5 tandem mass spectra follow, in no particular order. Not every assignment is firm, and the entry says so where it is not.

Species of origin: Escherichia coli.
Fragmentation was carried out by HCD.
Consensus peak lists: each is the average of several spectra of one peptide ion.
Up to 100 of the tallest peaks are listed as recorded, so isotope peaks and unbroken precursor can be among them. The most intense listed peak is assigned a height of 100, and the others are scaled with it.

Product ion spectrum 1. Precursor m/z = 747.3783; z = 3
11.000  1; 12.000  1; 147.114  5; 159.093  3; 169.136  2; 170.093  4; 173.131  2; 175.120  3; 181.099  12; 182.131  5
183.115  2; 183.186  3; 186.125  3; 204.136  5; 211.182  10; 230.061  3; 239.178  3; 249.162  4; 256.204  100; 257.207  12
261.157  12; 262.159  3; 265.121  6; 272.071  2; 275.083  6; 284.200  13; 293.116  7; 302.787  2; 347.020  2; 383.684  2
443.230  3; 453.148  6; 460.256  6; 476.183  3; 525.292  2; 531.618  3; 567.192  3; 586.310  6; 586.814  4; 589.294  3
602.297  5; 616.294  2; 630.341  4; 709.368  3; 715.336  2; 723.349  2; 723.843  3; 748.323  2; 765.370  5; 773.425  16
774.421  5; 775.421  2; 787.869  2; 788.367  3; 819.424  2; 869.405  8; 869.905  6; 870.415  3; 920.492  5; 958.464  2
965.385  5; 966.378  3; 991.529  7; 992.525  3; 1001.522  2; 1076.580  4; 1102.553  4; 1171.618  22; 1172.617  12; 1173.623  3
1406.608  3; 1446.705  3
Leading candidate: LRLLYECNPM[Oxidation]AFLAEQAGGK 0.90
Chemical formula: C99H158N26O29S2
Calculated monoisotopic mass: 2239.1129 Da
Share of listed intensity explained: 26%
Source protein: Fructose-1,6-bisphosphatase class 1 (fbp, P0A993)
Fragment assignments: y1 147.114, y2-H2O 186.125, y2 204.136, y3 261.157, y3 iso1 262.159, y5-NH3 443.230, y5 460.256, y6 589.294, y8 773.425, y8 iso1 774.421, y8 iso2 775.421, y9 920.492, y10 991.529, y10 iso1 992.525, y12-CH4SO 1171.618, y12-CH4SO iso1 1172.617, y12-CH4SO iso2 1173.623

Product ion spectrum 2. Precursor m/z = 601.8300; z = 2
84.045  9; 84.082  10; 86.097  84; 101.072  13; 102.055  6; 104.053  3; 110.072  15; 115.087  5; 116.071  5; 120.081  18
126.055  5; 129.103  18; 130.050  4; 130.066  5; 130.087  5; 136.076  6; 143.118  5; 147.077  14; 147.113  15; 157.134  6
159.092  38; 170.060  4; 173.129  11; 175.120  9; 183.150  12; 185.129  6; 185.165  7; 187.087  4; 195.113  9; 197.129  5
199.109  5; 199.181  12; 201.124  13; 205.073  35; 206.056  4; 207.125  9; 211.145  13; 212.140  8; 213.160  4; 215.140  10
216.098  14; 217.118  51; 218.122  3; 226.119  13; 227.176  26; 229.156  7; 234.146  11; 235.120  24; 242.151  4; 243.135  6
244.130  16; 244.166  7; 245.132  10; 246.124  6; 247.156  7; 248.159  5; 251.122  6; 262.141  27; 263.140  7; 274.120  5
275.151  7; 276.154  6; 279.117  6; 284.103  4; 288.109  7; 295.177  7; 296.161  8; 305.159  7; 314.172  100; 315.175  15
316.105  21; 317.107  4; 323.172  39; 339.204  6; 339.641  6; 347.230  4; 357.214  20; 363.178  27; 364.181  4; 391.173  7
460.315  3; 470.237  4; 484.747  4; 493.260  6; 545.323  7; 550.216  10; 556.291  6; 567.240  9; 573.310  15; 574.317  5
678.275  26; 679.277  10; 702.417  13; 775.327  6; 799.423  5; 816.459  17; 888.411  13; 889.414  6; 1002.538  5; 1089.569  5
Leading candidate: ISWNGGQLISK 0.65 or LSWNGGQLISK 0.30
Fragment assignments (top candidate): immonium Q-NH3 84.045, immonium K-NH3 84.082, immonium L/I 86.097, immonium Q 101.072, y1-H2O 129.103, y1-NH3 130.087, y1 147.113, immonium W 159.092, a2 173.129, b2 201.124, y2-NH3 217.118, y2-NH3 iso1 218.122, y2 234.146, y3 347.230, y4 460.315, y9-NH3²⁺ 493.260, y7 702.417, y8 816.459, y9 1002.538, y10 1089.569

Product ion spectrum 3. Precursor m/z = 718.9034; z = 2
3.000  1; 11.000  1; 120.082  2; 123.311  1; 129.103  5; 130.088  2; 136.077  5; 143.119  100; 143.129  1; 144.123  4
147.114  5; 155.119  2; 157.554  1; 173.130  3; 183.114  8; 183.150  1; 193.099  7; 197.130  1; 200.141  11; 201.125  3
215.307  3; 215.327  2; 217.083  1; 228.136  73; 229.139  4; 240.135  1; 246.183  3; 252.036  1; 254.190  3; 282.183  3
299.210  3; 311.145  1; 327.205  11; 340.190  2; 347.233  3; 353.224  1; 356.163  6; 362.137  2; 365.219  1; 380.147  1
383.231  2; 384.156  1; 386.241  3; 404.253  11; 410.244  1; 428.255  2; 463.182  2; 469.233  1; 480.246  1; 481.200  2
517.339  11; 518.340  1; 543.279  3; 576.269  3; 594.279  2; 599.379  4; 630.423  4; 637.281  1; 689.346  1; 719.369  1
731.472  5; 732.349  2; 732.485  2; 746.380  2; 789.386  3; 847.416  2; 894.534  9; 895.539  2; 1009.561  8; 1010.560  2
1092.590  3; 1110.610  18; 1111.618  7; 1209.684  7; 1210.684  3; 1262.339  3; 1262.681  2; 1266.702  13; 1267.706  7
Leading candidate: [Carbamidomethyl]-IGVTDYTILGTVK 0.99
Chemical formula: C65H109N15O21
Calculated monoisotopic mass: 1435.7922 Da
Share of listed intensity explained: 84%
Source protein: Isoleucine--tRNA ligase (ileS, P00956)
Fragment assignments: y1-H2O 129.103, y1-NH3 130.088, immonium Y 136.077, a1 143.119, a1 iso1 144.123, y1 147.114, internal-VT-CO 173.130, internal-VT-H2O 183.114, a2 200.141, internal-VT 201.125, internal-TD 217.083, b2 228.136, b2 iso1 229.139, y2 246.183, a3 299.210, b3 327.205, y3 347.233, internal-TDY-H2O 362.137, internal-TDY 380.147, y4-H2O 386.241, y4 404.253, b4-H2O 410.244, b4 428.255, internal-TDYT 481.200, y5 517.339, y5 iso1 518.340, b5 543.279, y6 630.423, y7 731.472, y7 iso1 732.485, b7-H2O 789.386, y8 894.534, y8 iso1 895.539, y9 1009.561, y9 iso1 1010.560, y10-H2O 1092.590, y10 1110.610, y10 iso1 1111.618, y11 1209.684, y11 iso1 1210.684, y12 1266.702, y12 iso1 1267.706

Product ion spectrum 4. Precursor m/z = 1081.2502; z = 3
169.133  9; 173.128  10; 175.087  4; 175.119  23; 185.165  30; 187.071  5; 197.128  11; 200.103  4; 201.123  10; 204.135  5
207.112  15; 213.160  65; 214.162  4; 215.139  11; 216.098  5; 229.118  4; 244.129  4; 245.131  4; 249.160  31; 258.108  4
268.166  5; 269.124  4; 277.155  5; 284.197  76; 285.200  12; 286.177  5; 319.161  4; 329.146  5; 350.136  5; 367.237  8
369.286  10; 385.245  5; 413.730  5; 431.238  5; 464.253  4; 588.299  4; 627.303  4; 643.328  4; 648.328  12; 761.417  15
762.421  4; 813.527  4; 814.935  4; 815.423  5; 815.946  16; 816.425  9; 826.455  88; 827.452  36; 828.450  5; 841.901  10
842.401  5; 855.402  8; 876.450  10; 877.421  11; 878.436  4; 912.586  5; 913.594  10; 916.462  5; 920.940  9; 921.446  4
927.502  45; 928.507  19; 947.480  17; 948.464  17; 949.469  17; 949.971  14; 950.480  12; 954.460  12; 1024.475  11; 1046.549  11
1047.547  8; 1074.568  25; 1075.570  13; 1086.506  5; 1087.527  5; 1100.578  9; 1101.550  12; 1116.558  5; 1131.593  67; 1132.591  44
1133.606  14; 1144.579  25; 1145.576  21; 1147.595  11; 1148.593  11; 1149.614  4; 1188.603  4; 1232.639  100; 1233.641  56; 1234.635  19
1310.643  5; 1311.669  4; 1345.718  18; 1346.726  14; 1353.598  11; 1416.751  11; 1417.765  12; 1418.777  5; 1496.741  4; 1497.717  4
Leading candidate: ELNLAADEM[Oxidation]LRVGGKVLAITGFTPNALQQR 0.90
Chemical formula: C141H237N41O44S
Calculated monoisotopic mass: 3240.7289 Da
Share of listed intensity explained: 52%
Source protein: Uncharacterized HTH-type transcriptional regulator YfhH (yfhH, P37767)
Fragment assignments: y1 175.119, a2 215.139, internal-AAD 258.108, internal-AIT-H2O 268.166, internal-VLA 284.197, internal-VLA iso1 285.200, internal-AIT 286.177, y7²⁺ 413.730, y3 431.238, y8²⁺ 464.253, y7 826.455, y7 iso1 827.452, y7 iso2 828.450, y8 927.502, y8 iso1 928.507, y9 1074.568, y9 iso1 1075.570, y10 1131.593, y10 iso1 1132.591, y10 iso2 1133.606, b22-NH3²⁺ 1149.614, y11 1232.639, y11 iso1 1233.641, y11 iso2 1234.635, y12 1345.718, y12 iso1 1346.726, y13 1416.751, y13 iso1 1417.765, y13 iso2 1418.777

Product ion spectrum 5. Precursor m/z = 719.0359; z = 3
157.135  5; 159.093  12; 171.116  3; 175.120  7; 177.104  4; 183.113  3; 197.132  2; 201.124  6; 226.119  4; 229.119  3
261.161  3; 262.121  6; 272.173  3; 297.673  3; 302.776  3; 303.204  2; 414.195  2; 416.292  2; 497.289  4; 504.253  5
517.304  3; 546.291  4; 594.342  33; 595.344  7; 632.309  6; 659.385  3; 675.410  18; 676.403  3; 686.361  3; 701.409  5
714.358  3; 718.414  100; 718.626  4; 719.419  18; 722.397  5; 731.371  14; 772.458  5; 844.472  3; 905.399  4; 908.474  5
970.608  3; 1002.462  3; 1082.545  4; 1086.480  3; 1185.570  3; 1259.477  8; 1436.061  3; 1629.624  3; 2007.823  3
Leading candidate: [Carbamidomethyl]-FGLEQVLTQSSWQPPQPR 0.98
Chemical formula: C97H147N27O29
Calculated monoisotopic mass: 2154.0858 Da
Share of listed intensity explained: 36%
Source protein: Bifunctional uridylyltransferase/uridylyl-removing enzyme (glnD, P27249)
Fragment assignments: immonium W 159.093, internal-GL 171.116, y1 175.120, a1 177.104, internal-QP 226.119, b2 262.121, y2 272.173, y5²⁺ 297.673, y4 497.289, b4 504.253, y5 594.342, y5 iso1 595.344, b5 632.309, b6-NH3 714.358, y6 722.397, b6 731.371, b7 844.472, y7 908.474, y9 1082.545